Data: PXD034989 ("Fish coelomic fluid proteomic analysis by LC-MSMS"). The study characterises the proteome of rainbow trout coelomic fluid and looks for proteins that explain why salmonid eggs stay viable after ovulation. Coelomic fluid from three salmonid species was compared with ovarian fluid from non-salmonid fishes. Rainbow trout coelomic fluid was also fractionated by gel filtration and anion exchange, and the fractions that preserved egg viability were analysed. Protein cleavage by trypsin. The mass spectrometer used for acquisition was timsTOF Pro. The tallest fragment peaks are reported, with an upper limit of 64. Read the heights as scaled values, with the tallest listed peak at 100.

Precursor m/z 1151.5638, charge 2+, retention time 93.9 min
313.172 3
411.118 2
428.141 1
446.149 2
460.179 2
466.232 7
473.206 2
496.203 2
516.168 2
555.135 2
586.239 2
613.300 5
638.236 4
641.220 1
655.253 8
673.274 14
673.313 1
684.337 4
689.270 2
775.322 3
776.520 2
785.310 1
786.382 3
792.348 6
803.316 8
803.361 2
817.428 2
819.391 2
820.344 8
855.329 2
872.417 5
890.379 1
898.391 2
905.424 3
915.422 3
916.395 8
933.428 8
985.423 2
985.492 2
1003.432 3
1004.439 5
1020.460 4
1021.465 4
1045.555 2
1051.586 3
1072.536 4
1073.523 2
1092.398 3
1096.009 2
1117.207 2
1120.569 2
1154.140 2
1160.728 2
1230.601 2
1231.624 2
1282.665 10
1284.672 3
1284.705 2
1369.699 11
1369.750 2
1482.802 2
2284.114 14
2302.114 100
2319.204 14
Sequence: SNDENLFLSPISISTAFAM(+15.99)TK (0.50); else SNDENIFLSPISISTAFAM(+15.99)TK (0.50)
Mass alone cannot separate the I and L versions.
Fragment matches under the best match:
  2302.114 prec
  673.274 b6
  1369.699 y13
  1282.665 y12
  933.428 b8
  820.344 b7
  803.316 b7-NH3
  916.395 b8-NH3
  466.232 y4
  792.348 a7
  613.300 y5
  872.417 y8
  684.337 y6
  1021.465 b9 iso1
  1020.460 b9
  1072.536 y10
  1003.432 b9-NH3
  915.422 b8-H2O
  446.149 b4
  1230.601 b11
  985.492 y9
  428.141 b4-H2O